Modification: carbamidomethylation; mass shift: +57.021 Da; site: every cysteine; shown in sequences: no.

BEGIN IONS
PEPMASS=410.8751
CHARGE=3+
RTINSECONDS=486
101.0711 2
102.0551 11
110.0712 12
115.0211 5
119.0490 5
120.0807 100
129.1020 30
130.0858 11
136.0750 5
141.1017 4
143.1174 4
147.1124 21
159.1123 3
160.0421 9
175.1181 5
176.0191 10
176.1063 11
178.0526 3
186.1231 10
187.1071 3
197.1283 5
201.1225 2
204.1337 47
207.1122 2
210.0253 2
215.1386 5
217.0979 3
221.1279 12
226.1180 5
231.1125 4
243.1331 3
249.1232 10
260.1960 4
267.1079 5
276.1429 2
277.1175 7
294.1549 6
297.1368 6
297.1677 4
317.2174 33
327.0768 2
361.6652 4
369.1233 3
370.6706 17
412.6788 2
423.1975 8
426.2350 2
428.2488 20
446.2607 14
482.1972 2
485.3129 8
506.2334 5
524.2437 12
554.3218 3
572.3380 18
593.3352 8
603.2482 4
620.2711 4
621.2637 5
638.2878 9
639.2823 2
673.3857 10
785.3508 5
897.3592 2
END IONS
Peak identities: imm(E) at 102.06 | imm(H) at 110.07 | imm(F) at 120.08 | a2 at 129.10 | y1-NH3 at 130.09 | y1 at 147.11 | y3²⁺ at 159.11 | y2-H2O at 186.12 | y2-NH3 at 187.11 | y2 at 204.13 | int(EI-CO) at 215.14 | int(EI) at 243.13 | int(FE-CO) at 249.12 | int(HE) at 267.11 | b3-H2O at 276.14 | int(FE) at 277.12 | b3 at 294.15 | y5²⁺ at 297.17 | y3 at 317.22 | b4 at 423.20 | y4-H2O at 428.25 | y4 at 446.26 | int(HETN) at 482.20 | b5-H2O at 506.23 | b5 at 524.24 | b6-H2O at 620.27 | b6-NH3 at 621.26 | b6 at 638.29 | b7 at 785.35
Proposed peptides: {"GVHETNFEIGK": "99%"}
Theoretical neutral mass: 1229.6041 Da | Precursor error: -0.5 ppm | Intensity explained: 68% | Backbone bonds with an ion: 8 of 10 | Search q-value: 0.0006 | Protein: Guanine nucleotide-binding protein alpha-2 subunit (gpaB, P16051) | Protein's organism: Dictyostelium discoideum | Neutral mass: 1229.603 Da | Residues whose order the peaks leave open: G1-H3

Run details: The study's record names Dictyostelium discoideum and Salmonella enterica subsp. enterica serovar Typhimurium str. 14028S. The study asks how the Salmonella Typhimurium effectors SopB and SifA remodel the Salmonella-containing vacuole in the amoeba Dictyostelium discoideum. Fractions enriched in the vacuoles were isolated from amoebae infected with wild-type, sopB or sifA bacteria and analysed by gel-fractionated shotgun proteomics. Recorded for this sample: fraction: gel slice 1. The digestion used trypsin. The spectra come from Q Exactive, and fragmentation was by HCD.